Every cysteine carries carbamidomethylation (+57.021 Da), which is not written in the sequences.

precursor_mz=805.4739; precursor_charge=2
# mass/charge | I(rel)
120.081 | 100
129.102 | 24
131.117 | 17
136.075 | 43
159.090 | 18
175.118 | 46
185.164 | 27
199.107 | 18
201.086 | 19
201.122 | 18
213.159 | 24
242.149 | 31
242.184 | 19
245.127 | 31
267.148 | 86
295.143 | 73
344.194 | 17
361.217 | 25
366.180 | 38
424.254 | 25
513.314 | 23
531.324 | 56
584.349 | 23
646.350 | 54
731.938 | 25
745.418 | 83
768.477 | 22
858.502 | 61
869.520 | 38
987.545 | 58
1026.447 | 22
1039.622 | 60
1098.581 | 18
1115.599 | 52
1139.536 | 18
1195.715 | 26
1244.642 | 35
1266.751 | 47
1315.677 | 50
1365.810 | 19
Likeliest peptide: FPVAK[Formyl]GLTAIAGPLAR - good
Modifications: formylation on K5 | Elemental formula: C75H124N20O19 | Bonds covered: 10 of 15 | Measured neutral mass: 1608.933 Da | Order taken from the database: G6-L7, A9-I10, G12-A15
Assignments: {"F immonium": 120.081, "y1": 175.118, "int(IAG)": 242.149, "b2": 245.127, "b3": 344.194, "int(PVAK[Formyl])": 424.254, "y5": 513.314, "y6": 584.349, "y15++": 731.938, "y8": 768.477, "y9": 869.520, "y11": 1039.622, "y12": 1195.715, "y13": 1266.751, "y14": 1365.810}

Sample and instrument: Conditions of this sample: organism: Synechococcus; treatment: cyanophage infection. Digest: trypsin. Instrument: Q Exactive, HCD.